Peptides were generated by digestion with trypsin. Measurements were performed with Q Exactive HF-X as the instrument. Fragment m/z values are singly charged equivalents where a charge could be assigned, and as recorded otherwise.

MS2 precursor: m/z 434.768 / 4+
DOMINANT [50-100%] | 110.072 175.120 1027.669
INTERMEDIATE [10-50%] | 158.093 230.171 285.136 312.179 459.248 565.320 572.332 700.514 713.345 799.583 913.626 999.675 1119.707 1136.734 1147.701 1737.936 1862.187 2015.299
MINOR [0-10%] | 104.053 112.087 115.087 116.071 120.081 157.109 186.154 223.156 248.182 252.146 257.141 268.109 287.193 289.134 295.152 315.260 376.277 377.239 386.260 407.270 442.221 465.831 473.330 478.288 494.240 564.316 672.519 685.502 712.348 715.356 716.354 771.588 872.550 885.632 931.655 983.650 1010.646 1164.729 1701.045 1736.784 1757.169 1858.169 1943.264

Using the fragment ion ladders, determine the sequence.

The precursor appears at m/z 434.768 with charge 4+; its neutral mass is 1735.043 Da.

y-ion series, C-terminus onward, starting at 19.018 (water plus a proton):
y1 175.120: +156.102 = R
y2 312.179: +137.059 = H
y3 459.248: +147.069 = F
y4 572.332: +113.084 = L/I
The last y ion falls 1163.72 short of MH+, which corresponds to unidentified residues

The b-ion series, read from the N-terminus, with a start of 1.007 (one proton):
b2 700.514: +699.507 = possibly K(+229.16) + L/I, after taking off the terminal +229.16 (order not shown)
b3 799.583: +99.069 = V
b4 913.626: +114.043 = N
b5 1027.669: +114.043 = N
b6 1164.729: +137.060 = H

From these steps alone: [699.507 Da]VNNHLFHR. Each L may be isoleucine.

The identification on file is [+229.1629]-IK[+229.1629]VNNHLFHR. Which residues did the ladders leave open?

The gap of 699.507 is [+229.1629]-IK[+229.1629], calculated 699.505.
The whole peptide comes to 1735.041 Da, against 1735.043 measured.

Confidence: 99%
Fragment matches:
  110.072 H immonium
  112.087 R-NH3 immonium
  120.081 F immonium
  157.109 y1-H2O
  158.093 y1-NH3
  175.120 y1
  230.171 intact tag
  257.141 internal FH-CO
  285.136 internal FH
  295.152 y2-NH3
  312.179 y2
  315.260 a1
  442.221 y3-NH3
  459.248 y3
  572.332 y4
  672.519 a2
  700.514 b2
  771.588 a3
  799.583 b3
  885.632 a4
  913.626 b4
  999.675 a5
  1010.646 b5-NH3
  1027.669 b5
  1136.734 a6
  1147.701 b6-NH3
  1164.729 b6